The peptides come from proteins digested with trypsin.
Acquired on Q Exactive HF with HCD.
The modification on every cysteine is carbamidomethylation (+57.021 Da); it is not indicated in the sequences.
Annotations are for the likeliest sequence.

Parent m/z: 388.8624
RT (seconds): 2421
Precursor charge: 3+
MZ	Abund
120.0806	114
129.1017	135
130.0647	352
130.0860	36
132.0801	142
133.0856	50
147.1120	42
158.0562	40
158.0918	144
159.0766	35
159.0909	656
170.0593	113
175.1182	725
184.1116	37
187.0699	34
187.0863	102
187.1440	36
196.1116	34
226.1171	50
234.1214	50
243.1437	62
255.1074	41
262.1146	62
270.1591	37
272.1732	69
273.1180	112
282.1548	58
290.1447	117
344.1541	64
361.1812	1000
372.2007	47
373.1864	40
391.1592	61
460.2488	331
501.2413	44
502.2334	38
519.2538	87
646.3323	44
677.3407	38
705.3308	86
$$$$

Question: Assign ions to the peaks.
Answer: 175.1182 [y1], 290.1447 [y2], 361.1812 [y3], 460.2488 [y4], 646.3323 [y5], 243.1437 [b2], 519.2538 [b4], 705.3308 [b5], 158.0918 [y1-NH3], 273.1180 [y2-NH3], 344.1541 [y3-NH3], 226.1171 [b2-NH3], 372.2007 [b3-H2O], 373.1864 [b3-NH3], 501.2413 [b4-H2O], 677.3407 [a5], 159.0766 [int AD-CO], 187.0699 [int AD], 391.1592 [int NFE], 120.0806 [immonium F], 159.0909 [immonium W]

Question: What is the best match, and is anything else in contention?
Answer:
1. KNFEWVADR	high

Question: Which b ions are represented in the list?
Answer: b2, b4 and b5.

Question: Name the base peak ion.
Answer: The signal at m/z 361.1812 corresponds to y3, namely the last 3 residues (ADR), charge 1+.

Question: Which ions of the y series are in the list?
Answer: y1, y2, y3, y4 and y5.